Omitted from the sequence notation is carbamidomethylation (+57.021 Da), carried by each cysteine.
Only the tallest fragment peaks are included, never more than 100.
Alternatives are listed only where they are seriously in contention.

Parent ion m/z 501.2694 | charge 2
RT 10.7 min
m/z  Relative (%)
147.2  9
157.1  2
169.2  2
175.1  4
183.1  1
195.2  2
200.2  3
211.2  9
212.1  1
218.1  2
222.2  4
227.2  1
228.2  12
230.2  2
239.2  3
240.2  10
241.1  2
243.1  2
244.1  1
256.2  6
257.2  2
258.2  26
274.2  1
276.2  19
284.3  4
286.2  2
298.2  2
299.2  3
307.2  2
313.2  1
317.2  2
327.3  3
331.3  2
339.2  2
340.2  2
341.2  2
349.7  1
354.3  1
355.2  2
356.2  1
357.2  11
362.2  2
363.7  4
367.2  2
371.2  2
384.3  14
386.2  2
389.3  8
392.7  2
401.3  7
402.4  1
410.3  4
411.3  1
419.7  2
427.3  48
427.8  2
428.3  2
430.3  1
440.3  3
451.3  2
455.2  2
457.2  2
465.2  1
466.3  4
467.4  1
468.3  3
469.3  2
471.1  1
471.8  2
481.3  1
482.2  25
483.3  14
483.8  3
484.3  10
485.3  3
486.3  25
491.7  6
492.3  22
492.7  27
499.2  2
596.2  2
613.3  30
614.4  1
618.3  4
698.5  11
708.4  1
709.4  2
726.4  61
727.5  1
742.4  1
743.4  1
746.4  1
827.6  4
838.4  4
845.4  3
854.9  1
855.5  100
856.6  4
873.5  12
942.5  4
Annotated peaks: 147.2 (y1), 228.2 (a2), 239.2 (b2-NH3), 256.2 (b2), 258.2 (y2-H2O), 276.2 (y2), 384.3 (b3), 389.3 (y3), 482.2 (b4-NH3), 486.3 (y4-NH3), 492.3 (parent-H2O 2+), 499.2 (b4), 613.3 (b5), 614.4 (b5 M+1), 618.3 (y5), 698.5 (a6), 709.4 (b6-NH3), 726.4 (b6), 727.5 (b6 M+1), 838.4 (b7-NH3), 845.4 (y7), 855.5 (b7), 856.6 (b7 M+1)
Candidate: RVQDNLEK, 99%
Mods: none | Chemical formula: C41H72N14O15 | Share of listed intensity explained: 57% | Bonds covered: 7 of 7 | Residues whose order the peaks leave open: none

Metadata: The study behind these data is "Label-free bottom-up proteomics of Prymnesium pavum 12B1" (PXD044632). The sample derives from Prymnesium parvum. The sample: strain: 12B1; material: lyophilized cell pellet; extract: tryptic peptides (urea/SDS lysate). Proteolytic enzyme: trypsin. Note that the data were acquired on Orbitrap Fusion with CID fragmentation. Fragment masses are of low resolution, good to about 0.5 m/z.